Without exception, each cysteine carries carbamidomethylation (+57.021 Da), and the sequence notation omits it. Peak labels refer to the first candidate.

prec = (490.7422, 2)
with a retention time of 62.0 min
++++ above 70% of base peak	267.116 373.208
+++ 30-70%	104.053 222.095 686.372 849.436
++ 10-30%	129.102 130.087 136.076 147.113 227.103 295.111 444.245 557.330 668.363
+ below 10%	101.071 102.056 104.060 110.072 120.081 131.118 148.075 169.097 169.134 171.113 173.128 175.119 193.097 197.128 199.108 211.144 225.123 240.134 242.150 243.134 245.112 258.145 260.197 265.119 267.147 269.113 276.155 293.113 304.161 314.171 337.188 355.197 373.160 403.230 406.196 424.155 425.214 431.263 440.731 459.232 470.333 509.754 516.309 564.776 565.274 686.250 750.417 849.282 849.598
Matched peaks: 102.056 -> Imm-E, 104.053 -> Imm-M, 129.102 -> y1-H2O, 130.087 -> y1-NH3, 136.076 -> Imm-Y, 147.113 -> y1, 169.097 -> AP internal, 199.108 -> PE-CO internal, 225.123 -> EL-H2O internal, 227.103 -> PE internal, 243.134 -> EL internal, 258.145 -> y2-H2O, 265.119 -> YE-CO internal, 267.116 -> a2, 276.155 -> y2, 293.113 -> YE internal, 295.111 -> b2, 314.171 -> ELA internal, 355.197 -> y3-H2O, 373.208 -> y3, 406.196 -> YEL internal, 424.155 -> b3, 444.245 -> y4, 557.330 -> y5, 668.363 -> y6-H2O, 686.372 -> y6, 849.436 -> y7
Top hit: MYELAPEK
ID confidence: 99%
Mass error: +1.4 ppm
Backbone bonds with an ion: 7 of 7
Protein: Phosphatidylinositol-glycan-specific phospholipase D (Gpld1, O70362)

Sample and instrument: Species of origin: Mus musculus. Experimental condition: material: cerebrospinal fluid; time: adult. Cleaved with trypsin. Instrument: Q Exactive (fragmentation by HCD).